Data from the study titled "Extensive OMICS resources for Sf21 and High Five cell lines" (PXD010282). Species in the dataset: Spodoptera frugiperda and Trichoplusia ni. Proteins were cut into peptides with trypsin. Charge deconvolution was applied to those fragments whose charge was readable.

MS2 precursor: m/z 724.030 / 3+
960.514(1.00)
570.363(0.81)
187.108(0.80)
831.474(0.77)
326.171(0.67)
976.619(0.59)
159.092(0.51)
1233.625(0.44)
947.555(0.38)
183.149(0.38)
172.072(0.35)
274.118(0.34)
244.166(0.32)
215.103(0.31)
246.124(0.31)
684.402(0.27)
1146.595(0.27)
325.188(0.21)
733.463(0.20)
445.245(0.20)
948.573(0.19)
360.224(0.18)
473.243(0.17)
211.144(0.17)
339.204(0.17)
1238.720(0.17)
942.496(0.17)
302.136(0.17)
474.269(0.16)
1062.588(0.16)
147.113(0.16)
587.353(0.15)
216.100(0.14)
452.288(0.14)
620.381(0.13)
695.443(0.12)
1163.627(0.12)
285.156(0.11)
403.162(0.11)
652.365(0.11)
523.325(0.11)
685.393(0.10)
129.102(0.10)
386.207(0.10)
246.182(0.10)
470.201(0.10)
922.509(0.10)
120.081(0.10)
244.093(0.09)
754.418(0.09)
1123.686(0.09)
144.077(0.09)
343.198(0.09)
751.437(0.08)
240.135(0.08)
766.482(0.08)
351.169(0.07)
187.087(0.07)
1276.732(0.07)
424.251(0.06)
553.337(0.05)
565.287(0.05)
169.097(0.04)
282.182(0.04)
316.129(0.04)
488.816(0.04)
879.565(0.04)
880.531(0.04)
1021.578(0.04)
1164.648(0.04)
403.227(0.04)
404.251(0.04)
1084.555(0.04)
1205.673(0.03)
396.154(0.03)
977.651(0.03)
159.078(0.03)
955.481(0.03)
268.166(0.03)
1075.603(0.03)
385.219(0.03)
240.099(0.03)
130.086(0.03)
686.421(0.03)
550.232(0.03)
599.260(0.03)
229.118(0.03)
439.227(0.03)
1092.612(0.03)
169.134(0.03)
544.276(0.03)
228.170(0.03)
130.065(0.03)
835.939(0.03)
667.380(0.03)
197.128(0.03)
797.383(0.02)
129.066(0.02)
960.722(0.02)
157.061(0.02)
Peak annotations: 147.113 [y1 +K], 403.227 [y3 +QQ], 474.269 [y4 +A], 587.353 [y5 +L], 686.421 [y6 +V], 1075.603 [y9 +LEF], 835.939 [y14++], 244.093 [b2 +NE], 129.102 [y1-H2O], 130.086 [y1-NH3], 385.219 [y3-H2O], 386.207 [y3-NH3], 955.481 [y16-NH3++], 216.100 [a2], 120.081 [immonium F]
Match: NEQQSLEHELEFVLAQQK
Conf.: very likely, 90%
Cleavages seen: 8 of 17
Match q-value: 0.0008
Protein match: Nuclear pore glycoprotein p62-like isoform X1 (LOC113499312, A0A7E5W4I0)
Location: 635-652
Species: Trichoplusia ni
Order not fixed by the main ion series: N1-E2, S5-E9, L10-F12